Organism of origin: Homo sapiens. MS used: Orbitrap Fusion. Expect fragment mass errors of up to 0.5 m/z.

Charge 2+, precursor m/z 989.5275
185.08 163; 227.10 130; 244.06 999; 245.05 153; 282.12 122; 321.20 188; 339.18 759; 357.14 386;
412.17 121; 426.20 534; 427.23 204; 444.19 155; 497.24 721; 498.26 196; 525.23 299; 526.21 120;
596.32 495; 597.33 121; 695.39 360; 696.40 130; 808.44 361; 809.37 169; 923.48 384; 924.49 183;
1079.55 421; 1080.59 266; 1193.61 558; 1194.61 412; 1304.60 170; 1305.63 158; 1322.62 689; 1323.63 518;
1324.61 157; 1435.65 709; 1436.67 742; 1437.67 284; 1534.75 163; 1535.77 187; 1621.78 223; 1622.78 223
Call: DQLSVLENGVDIVVGTPGR[+10.0083], confident, 99%
Calculated monoisotopic mass: 1977.0406 Da
Mass error: -0.1 ppm
Cleavages seen: 14 of 18
Protein match: ATP-dependent RNA helicase DDX1 (DDX1, Q92499)
Fragment matches: 244.06 is b2, 339.18 is y3, 1436.67 is y14 iso1, 497.24 is y5, 1435.65 is y14, 1322.62 is y13, 1193.61 is y12, 426.20 is b4-H2O, 1323.63 is y13 iso1, 596.32 is y6, 1079.55 is y11, 1194.61 is y12 iso1, 357.14 is b3, 923.48 is y9, 808.44 is y8, 695.39 is y7, 525.23 is b5-H2O, 1080.59 is y11 iso1, 1621.78 is y16 or b16-H2O, 498.26 is y5 iso1, 321.20 is y3-H2O, 1535.77 is y15 iso1, 924.49 is y9 iso1, 1304.60 is y13-H2O, 809.37 is y8 iso1, 185.08 is y1, 1534.75 is y15, 444.19 is b4, 696.40 is y7 iso1, 227.10 is b2-NH3